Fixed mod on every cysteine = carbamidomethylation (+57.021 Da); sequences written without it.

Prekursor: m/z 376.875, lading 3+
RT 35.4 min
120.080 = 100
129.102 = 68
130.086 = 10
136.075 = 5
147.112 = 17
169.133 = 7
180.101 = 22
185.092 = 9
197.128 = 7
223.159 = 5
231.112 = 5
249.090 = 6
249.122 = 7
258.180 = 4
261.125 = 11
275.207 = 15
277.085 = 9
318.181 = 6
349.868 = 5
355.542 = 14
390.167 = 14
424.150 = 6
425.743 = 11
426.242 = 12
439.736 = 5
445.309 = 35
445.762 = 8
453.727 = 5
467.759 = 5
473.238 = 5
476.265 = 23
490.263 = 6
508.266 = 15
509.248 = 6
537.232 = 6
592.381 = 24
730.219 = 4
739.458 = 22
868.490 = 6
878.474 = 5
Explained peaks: {"147.112": "y1+", "275.207": "y2+", "445.309": "y4+", "223.159": "y4++", "592.381": "y5+", "868.490": "y7+", "508.266": "y8++", "261.125": "b2+", "390.167": "b3+", "537.232": "b4+", "129.102": "y1-H2O+", "130.086": "y1-NH3+", "258.180": "y2-NH3+", "425.743": "y7-H2O++", "476.265": "y8-CH4SO++", "197.128": "b2-CH4SO+", "473.238": "b4-CH4SO+", "355.542": "prec-CH4SO+++", "249.090": "M[Oxidation]E-CO internal", "277.085": "M[Oxidation]E internal", "318.181": "FGL internal", "424.150": "M[Oxidation]EF internal", "120.080": "immonium F", "426.242": "y7-H2O++ 13C"}
Putative peptide: IM[Oxidation]EFFGLKK 99%
Monoisotopic mass: 1127.6049 Da
Taxon: Caenorhabditis elegans
Neutral mass: 1127.603 Da
Residues whose order the peaks leave open: G6-L7

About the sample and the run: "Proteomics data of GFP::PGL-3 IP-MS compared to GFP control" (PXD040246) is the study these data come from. The sample derives from Caenorhabditis elegans. Recorded for this sample: material: embryos; treatment: heat stress (26 °C); extract: GFP-Trap immunoprecipitation. Enzyme: trypsin. Mass spectrometer: Orbitrap Exploris 480. Fragmentation method: HCD.